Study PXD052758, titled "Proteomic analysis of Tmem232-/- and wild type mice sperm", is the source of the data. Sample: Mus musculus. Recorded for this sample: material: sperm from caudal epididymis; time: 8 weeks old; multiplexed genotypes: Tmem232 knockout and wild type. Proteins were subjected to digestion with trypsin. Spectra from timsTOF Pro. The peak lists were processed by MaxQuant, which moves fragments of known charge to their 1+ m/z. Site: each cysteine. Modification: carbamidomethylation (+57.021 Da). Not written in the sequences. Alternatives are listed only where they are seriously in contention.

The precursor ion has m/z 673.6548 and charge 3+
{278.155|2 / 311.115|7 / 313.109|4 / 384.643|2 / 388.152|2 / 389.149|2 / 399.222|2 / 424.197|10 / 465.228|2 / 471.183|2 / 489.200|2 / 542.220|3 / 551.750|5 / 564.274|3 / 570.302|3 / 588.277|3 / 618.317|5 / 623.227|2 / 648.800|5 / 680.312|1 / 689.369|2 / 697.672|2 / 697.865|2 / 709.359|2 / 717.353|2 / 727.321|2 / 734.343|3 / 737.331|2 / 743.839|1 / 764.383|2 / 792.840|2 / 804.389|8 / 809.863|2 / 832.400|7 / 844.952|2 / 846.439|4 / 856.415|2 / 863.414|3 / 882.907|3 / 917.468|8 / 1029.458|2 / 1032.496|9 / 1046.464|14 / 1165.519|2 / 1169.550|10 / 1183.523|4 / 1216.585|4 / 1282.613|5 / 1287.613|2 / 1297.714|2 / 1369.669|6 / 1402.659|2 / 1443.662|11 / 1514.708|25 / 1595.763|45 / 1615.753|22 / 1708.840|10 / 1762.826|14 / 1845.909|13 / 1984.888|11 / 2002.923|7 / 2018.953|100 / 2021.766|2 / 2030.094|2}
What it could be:
1) (+42.01)-MHLPESLHDLADNETVR (99%)
Modified residues: acetylation on the N-terminus
Chemical formula: C85H135N25O30S
Theoretical neutral mass: 2017.9527 Da
Error: -5.0 ppm
Intensity explained: 56%
Bonds covered: 10 of 16
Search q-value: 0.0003
Protein match: Synaptogyrin-4 (Syngr4, Q9Z1L2)
Location: 1-17
Neutral mass: 2017.943 Da
Interpreted peaks: 311.115: b2; 424.197: b3; 551.750: b9^2; 564.274: PESLH internal; 618.317: y5; 737.331: b6; 804.389: y7; 832.400: b7-H2O; 917.468: y8; 1032.496: y9; 1169.550: y10; 1282.613: y11; 1369.669: y12; 1595.763: y14; 1708.840: y15; 1845.909: y16; 2018.953: parent